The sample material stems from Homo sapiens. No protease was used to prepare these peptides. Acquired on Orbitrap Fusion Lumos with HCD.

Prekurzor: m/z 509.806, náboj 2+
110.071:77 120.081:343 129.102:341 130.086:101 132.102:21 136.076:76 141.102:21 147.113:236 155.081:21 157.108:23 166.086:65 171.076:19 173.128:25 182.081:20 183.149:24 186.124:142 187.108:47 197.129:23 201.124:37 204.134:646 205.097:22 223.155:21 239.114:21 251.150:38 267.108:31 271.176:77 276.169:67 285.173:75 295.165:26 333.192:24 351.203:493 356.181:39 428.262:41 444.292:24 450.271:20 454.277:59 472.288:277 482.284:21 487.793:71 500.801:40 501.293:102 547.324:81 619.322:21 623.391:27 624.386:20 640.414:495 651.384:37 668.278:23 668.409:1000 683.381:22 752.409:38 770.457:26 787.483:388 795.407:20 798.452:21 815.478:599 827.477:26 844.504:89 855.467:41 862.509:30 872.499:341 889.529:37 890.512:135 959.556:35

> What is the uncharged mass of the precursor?
Result 1017.597 Da; calc: (m/z − 1.00728) × 2.

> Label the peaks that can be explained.
147.113  y1
204.134  y2
351.203  y3
450.271  y4
547.324  y5
862.509  y8
472.288  b4
285.173  b5 2+
668.409  b6
815.478  b7
872.499  b8
129.102  y1-H2O
130.086  y1-NH3
186.124  y2-H2O
187.108  y2-NH3
333.192  y3-H2O
454.277  b4-H2O
276.169  b5-H2O 2+
651.384  b6-NH3
798.452  b7-NH3
855.467  b8-NH3
444.292  a4
640.414  a6
787.483  a7
844.504  a8
500.801  parent-H2O 2+
501.293  parent-NH3 2+
197.129  PV internal
205.097  FG internal
120.081  F immonium

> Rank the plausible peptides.
RLTTPVFGK
Chance of being right: 99%